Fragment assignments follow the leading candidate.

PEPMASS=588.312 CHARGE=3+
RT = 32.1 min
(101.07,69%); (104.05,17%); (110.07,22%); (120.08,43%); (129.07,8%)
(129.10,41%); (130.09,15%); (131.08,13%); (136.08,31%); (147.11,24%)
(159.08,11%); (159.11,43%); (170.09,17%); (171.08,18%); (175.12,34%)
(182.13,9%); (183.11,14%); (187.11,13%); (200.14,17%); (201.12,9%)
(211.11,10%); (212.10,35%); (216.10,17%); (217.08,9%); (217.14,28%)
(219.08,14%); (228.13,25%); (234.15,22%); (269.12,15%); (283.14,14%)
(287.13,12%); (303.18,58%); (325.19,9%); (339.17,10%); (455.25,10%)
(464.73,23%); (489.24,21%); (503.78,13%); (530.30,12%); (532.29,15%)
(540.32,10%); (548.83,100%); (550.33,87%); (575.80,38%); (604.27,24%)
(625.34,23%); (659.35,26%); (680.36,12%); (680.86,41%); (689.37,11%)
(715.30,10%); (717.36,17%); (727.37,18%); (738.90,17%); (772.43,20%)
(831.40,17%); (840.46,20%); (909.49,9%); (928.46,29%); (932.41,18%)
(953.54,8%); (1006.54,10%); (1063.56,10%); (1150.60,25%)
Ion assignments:
101.07: imm Q
110.07: imm H
131.08: a2
159.08: b2
175.12: y1
269.12: b3-H2O
287.13: b3
303.18: y2
455.25: y7++
503.78: y8++
530.30: y4
532.29: y9++
575.80: y10++
625.34: y11++
659.35: y5
680.36: y12-H2O++
680.86: y12-NH3++
689.37: y12++
738.90: y13++
772.43: y6
909.49: y7
1006.54: y8
1063.56: y9
1150.60: y10
Peptide: ASQVQVSGPHIENLQR
Estimated probability: 99%
Other contenders: none
Matched intensity: 37% | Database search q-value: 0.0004 | Observed mass: 1761.914 Da | Stretches of unproven order: A1-S2, N13-L14

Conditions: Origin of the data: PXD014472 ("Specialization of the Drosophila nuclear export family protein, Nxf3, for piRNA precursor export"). Origin (species): Drosophila melanogaster. Experimental condition: strain: w1118; material: ovary; genotype: wild type (control); time: 3-5 days old; treatment: Nxf3 immunoprecipitation; extract: anti-Nxf3 immunoprecipitate, on-bead trypsin digest. Peptides were produced with trypsin as the protease. Mass spectrometer: Q Exactive HF. Fragmentation method: HCD.